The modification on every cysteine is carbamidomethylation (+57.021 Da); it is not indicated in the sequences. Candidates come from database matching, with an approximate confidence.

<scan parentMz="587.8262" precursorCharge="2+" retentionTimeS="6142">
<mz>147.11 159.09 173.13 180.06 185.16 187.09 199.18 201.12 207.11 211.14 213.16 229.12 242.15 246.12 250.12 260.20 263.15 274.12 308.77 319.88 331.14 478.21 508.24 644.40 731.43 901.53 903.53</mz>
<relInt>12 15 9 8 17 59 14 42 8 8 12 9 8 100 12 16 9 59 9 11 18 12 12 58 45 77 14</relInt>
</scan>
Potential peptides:
#1 SWGLSPSTVIK (0.99)
Formula: C54H87N13O16
Calculated mass: 1173.6394 Da
Precursor error: -1.3 ppm
Intensity explained: 71%
Bonds covered: 6 of 10
Protein match: Ribonuclease H (rnhA, Q6MIM3)
Protein's organism: Bdellovibrio bacteriovorus
Observed mass: 1173.638 Da
Fragment annotation: y1 (147.11); immonium W (159.09); internal LS-CO (173.13); internal VI-CO (185.16); internal LS (201.12); internal VI (213.16); a2 (246.12); y2 (260.20); b2 (274.12); b3 (331.14); y6 (644.40); y7 (731.43); y9 (901.53)

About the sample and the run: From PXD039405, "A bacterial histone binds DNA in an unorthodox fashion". Experimental condition: organism: Bdellovibrio bacteriovorus; material: cells; extract: whole cell extract; method: Q Exactive, HCD, 120 min gradient. The protease here was trypsin. The peptide ions were fragmented by HCD.